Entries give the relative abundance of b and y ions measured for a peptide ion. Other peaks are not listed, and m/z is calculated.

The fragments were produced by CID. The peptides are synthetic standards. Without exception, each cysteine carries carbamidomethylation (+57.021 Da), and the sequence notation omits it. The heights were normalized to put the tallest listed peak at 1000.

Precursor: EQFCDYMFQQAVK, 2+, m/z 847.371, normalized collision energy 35
1. (246.181, 30) = y2
2. (258.108, 30) = b2
3. (317.218, 140) = y3
4. (405.177, 50) = b3
5. (445.277, 260) = y4
6. (565.208, 20) = b4
7. (573.336, 500) = y5
8. (645.286, 120) = y10++
9. (680.234, 60) = b5
10. (718.820, 570) = y11++
11. (720.404, 1000) = y6
12. (782.850, 40) = y12++
13. (851.444, 70) = y7
14. (974.338, 130) = b7
15. (1014.508, 440) = y8
16. (1121.407, 110) = b8
17. (1129.535, 400) = y9
18. (1249.465, 90) = b9
19. (1289.565, 270) = y10
20. (1377.524, 70) = b10
21. (1436.634, 280) = y11
22. (1448.561, 60) = b11
23. (1547.629, 180) = b12

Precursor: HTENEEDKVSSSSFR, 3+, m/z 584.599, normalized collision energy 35
1. (239.114, 40) = b2
2. (306.125, 20) = b5++
3. (322.187, 10) = y2
4. (368.156, 10) = b3
5. (385.196, 20) = y7++
6. (409.219, 30) = y3
7. (449.243, 150) = y8++
8. (482.199, 20) = b4
9. (496.251, 70) = y4
10. (506.757, 300) = y9++
11. (541.741, 120) = b9++
12. (571.278, 80) = y10++
13. (583.283, 10) = y5
14. (611.242, 80) = b5
15. (670.315, 1000) = y6
16. (672.289, 40) = b12++
17. (692.821, 60) = y12++
18. (740.285, 190) = b6
19. (757.342, 220) = y13++
20. (769.384, 410) = y7
21. (807.866, 370) = y14++
22. (855.312, 210) = b7
23. (897.479, 20) = y8
24. (983.406, 110) = b8
25. (1012.506, 10) = y9

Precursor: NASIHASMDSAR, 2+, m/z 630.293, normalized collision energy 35
1. (186.087, 30) = b2
2. (273.119, 30) = b3
3. (333.188, 200) = y3
4. (369.166, 20) = y7++
5. (437.695, 400) = y8++
6. (448.215, 50) = y4
7. (494.237, 130) = y9++
8. (523.262, 190) = b5
9. (537.753, 440) = y10++
10. (573.272, 120) = y11++
11. (579.255, 80) = y5
12. (594.299, 190) = b6
13. (666.288, 490) = y6
14. (681.331, 40) = b7
15. (737.325, 710) = y7
16. (812.372, 20) = b8
17. (874.384, 1000) = y8
18. (927.399, 190) = b9
19. (987.468, 140) = y9
20. (1074.500, 100) = y10
21. (1085.468, 20) = b11

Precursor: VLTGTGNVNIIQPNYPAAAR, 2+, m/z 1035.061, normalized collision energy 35
1. (485.283, 130) = y5
2. (648.346, 50) = y6
3. (742.409, 40) = b8
4. (762.389, 10) = y7
5. (849.950, 70) = y16++
6. (856.452, 20) = b9
7. (859.442, 1000) = y8
8. (878.460, 50) = y17++
9. (928.984, 60) = y18++
10. (969.536, 110) = b10
11. (985.526, 10) = y19++
12. (987.501, 410) = y9
13. (1082.620, 130) = b11
14. (1100.585, 230) = y10
15. (1210.679, 280) = b12
16. (1213.669, 60) = y11
17. (1327.712, 150) = y12
18. (1421.775, 10) = b14
19. (1426.780, 30) = y13
20. (1540.823, 10) = y14
21. (1584.838, 60) = b15
22. (1597.844, 20) = y15
23. (1895.002, 10) = b19

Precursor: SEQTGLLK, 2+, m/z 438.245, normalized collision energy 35
1. (147.113, 60) = y1
2. (217.082, 460) = b2
3. (260.197, 80) = y2
4. (330.208, 70) = y6++
5. (345.140, 70) = b3
6. (373.281, 30) = y3
7. (394.729, 50) = y7++
8. (430.302, 420) = y4
9. (446.188, 30) = b4
10. (503.210, 10) = b5
11. (531.350, 310) = y5
12. (616.294, 60) = b6
13. (659.409, 1000) = y6
14. (729.378, 80) = b7

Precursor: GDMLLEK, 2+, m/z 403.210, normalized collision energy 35
1. (147.113, 130) = y1
2. (173.056, 290) = b2
3. (276.155, 280) = y2
4. (304.096, 180) = b3
5. (317.186, 250) = y5++
6. (374.699, 110) = y6++
7. (389.239, 820) = y3
8. (417.180, 150) = b4
9. (502.324, 510) = y4
10. (530.264, 160) = b5
11. (633.364, 1000) = y5
12. (659.307, 210) = b6